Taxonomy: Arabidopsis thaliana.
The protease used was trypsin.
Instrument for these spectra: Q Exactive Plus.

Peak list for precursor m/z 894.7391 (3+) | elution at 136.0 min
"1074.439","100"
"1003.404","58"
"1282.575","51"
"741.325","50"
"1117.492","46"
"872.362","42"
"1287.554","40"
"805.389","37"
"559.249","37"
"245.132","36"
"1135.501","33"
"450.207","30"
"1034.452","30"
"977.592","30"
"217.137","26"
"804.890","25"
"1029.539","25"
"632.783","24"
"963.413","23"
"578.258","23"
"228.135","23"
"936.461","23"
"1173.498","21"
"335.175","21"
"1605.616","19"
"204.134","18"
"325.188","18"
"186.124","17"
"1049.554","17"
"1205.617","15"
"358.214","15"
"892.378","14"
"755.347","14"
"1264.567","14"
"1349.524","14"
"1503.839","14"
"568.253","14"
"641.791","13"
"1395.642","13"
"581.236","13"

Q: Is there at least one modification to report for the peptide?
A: None.

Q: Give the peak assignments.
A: 186.124: y(2)-H2O, 204.134: y(2), 228.135: internal IN, 335.175: y(3), 450.207: y(4), 559.249: b(12)-H2O 2+, 568.253: b(12) 2+, 578.258: y(5), 581.236: b(6), 632.783: b(13)-H2O 2+, 641.791: b(13) 2+, 741.325: y(6), 755.347: b(15) 2+, 804.890: b(16) 2+, 805.389: b(16) 2+ isotope, 872.362: y(7), 892.378: b(9), 936.461: y(17)-H2O 2+, 963.413: b(10), 1003.404: y(8), 1034.452: b(11), 1074.439: y(9), 1117.492: b(12)-H2O, 1135.501: b(12), 1173.498: y(10), 1264.567: b(13)-H2O, 1282.575: b(13), 1287.554: y(11), 1395.642: b(14)

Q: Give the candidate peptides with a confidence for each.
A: SSGPDHPDVAATFINVAMMYQDMGK (very high, 99%)

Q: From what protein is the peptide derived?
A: Clustered mitochondria protein (FMT, F4J5S1), residues 1142 to 1166 (other genes whose proteins hold it: 5).